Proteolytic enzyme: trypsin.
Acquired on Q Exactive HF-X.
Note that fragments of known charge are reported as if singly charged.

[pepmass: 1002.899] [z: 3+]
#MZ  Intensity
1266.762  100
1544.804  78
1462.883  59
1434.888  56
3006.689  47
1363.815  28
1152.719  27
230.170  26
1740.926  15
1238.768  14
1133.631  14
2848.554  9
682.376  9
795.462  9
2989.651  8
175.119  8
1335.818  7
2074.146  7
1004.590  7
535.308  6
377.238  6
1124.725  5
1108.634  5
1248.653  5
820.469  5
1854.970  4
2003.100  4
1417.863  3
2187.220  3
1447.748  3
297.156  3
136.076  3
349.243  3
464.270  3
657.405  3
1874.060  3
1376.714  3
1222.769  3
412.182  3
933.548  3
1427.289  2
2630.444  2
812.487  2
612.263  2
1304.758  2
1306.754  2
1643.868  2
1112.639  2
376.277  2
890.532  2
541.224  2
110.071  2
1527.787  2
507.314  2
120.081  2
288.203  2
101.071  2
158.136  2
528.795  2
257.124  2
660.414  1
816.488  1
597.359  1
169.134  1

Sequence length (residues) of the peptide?
22 residues long.

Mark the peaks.
175.12 [y1 +R] | 288.20 [y2 +L] | 657.41 [y5 +QQL] | 820.47 [y6 +Y] | 933.55 [y7 +L] | 1004.59 [y8 +A] | 1133.63 [y9 +E] | 1248.65 [y10 +D] | 1376.71 [y11 +Q] | 1447.75 [y12 +A] | 1544.80 [y13 +P] | 1643.87 [y14 +V] | 1740.93 [y15 +P] | 1854.97 [y16 +N] | 2630.44 [y21] | 377.24 [b1 +[TMT6plex]-F] | 464.27 [b2 +S] | 535.31 [b3 +A] | 682.38 [b4 +F] | 795.46 [b5 +I] | 1152.72 [b6 +K[TMT6plex]] | 1266.76 [b7 +N] | 1363.82 [b8 +P] | 1462.88 [b9 +V] | 1874.06 [b13] | 2003.10 [b14 +E] | 2074.15 [b15 +A] | 2187.22 [b16 +L] | 1527.79 [y13-NH3] | 349.24 [a1] | 507.31 [a3] | 1124.73 [a6] | 1238.77 [a7] | 1335.82 [a8] | 1434.89 [a9] | 3006.69 [p] | 257.12 [int QQ] | 297.16 [int PAQ] | 412.18 [int PAQD] | 541.22 [int PAQDE] | 612.26 [int PAQDEA] | 101.07 [imm Q] | 120.08 [imm F] | 136.08 [imm Y] | 230.17 [whole tag]

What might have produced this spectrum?
[TMT6plex]-FSAFIK[TMT6plex]NPVPAQDEALYQQLLR
Est. probability: 99%
Could also be: -

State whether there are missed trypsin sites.
Missed cleavage count: 1; located after K6.